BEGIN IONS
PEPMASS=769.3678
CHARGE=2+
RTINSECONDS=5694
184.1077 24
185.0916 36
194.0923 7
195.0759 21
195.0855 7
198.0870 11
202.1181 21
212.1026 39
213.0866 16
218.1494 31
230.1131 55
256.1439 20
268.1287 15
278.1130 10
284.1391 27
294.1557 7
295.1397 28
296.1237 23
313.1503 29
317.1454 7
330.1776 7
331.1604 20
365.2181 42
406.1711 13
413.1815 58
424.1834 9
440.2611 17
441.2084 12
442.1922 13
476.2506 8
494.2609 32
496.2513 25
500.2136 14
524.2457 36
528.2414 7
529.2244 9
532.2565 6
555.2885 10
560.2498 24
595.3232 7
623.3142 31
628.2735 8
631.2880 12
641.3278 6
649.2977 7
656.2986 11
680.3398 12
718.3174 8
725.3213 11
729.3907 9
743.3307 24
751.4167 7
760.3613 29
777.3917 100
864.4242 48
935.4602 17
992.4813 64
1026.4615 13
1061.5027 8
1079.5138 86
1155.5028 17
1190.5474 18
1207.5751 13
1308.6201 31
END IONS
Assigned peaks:
y2	218.1494
y3	365.2181
y4	494.2609
y5	680.3398
y6	777.3917
y7	864.4242
y8	935.4602
y9	992.4813
y10	1079.5138
y11	1207.5751
y12	1308.6201
b2	230.1131
b3	331.1604
y4-H2O	476.2506
y10-H2O	1061.5027
y11-NH3	1190.5474
b2-H2O	212.1026
b2-NH3	213.0866
b3-H2O	313.1503
b4-H2O	441.2084
b4-NH3	442.1922
b5-H2O	528.2414
b5-NH3	529.2244
b7-H2O	656.2986
b8-H2O	743.3307
b10-H2O	1026.4615
b11-H2O	1155.5028
a2	202.1181
prec-H2O(2+)	760.3613
internal SP	185.0916
internal PW-CO	256.1439
internal PW	284.1391
internal TQS	317.1454
internal PWE	413.1815
internal SPWE	500.2136
internal PWEF	560.2498
internal PWEFA	631.2880
Peptide matches:
1. QTTQSGASPWEFAK (prob. 99%)
Elemental formula: C68H100N18O23
Error: +0.1 ppm
Bond coverage: 11 of 13
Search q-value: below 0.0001
Neutral mass: 1536.721 Da

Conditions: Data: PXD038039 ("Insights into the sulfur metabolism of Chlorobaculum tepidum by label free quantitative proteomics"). Organism: Chlorobaculum tepidum TLS. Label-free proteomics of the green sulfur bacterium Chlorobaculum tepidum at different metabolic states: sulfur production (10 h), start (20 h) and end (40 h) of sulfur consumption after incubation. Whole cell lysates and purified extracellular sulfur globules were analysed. The digestion used trypsin. Fragmentation type: HCD.